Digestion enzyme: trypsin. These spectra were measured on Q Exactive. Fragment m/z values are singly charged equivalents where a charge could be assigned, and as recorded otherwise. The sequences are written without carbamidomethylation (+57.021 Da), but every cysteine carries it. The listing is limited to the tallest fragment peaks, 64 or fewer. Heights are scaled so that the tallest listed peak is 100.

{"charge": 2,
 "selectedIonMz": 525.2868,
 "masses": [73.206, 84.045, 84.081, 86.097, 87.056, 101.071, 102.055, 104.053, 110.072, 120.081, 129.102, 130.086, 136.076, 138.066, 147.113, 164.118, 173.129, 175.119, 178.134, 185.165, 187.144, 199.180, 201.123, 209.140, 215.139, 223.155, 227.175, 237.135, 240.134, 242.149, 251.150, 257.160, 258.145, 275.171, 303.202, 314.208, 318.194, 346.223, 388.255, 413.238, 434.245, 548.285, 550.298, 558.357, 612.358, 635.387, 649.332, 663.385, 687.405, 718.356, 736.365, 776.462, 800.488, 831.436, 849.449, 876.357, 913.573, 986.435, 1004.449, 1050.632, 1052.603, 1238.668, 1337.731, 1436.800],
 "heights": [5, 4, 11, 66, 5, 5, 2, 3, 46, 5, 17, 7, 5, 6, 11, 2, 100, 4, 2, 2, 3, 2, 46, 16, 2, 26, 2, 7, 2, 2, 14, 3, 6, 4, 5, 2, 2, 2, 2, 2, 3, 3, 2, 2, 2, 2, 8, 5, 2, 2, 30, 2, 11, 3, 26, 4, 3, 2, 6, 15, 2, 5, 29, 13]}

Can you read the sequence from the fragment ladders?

Neutral precursor mass: 1048.559 Da, from m/z 525.2868 at charge 2+.

y series, reading in from the C-terminus, initial value water plus a proton (19.018):
y1 147.113: +128.095 = K
y(n) 303.202: +156.089 = perhaps R, or G + V (order unknown)
y(n) 434.245: +131.043 = M
y(n) 548.285: +114.040 = N
y(n) 649.332: +101.047 = T
y(n) 736.365: +87.033 = S
y(n) 849.449: +113.084 = L/I
Between the last y ion and the whole peptide (MH+): 200.12 = perhaps L/I + S, or T + V (order unknown)

b series, reading in from the N-terminus, initial value a proton (1.007):
b2 201.123: +200.116 = perhaps L/I + S, or T + V (order unknown)
b3 314.208: +113.085 = L/I

Together the steps give [200.116]LSTNM[156.089]K, with each open stretch written as its mass. Any L could be I.

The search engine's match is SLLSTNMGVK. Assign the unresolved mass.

200.116: SL, 200.116 by calculation
156.089: GV, 156.090 by calculation
Whole peptide: calculated 1048.559 Da, measured 1048.559.

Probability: 99%
Identified fragments: 84.081 imm(K-NH3), 86.097 imm(L/I), 87.056 imm(N), 104.053 imm(M), 129.102 y1-H2O, 130.086 y1-NH3, 147.113 y1, 173.129 a2, 199.180 LL-CO internal, 201.123 b2, 227.175 LL internal, 303.202 y3, 314.208 b3, 434.245 y4, 548.285 y5, 649.332 y6, 718.356 y7-H2O, 736.365 y7, 831.436 y8-H2O, 849.449 y8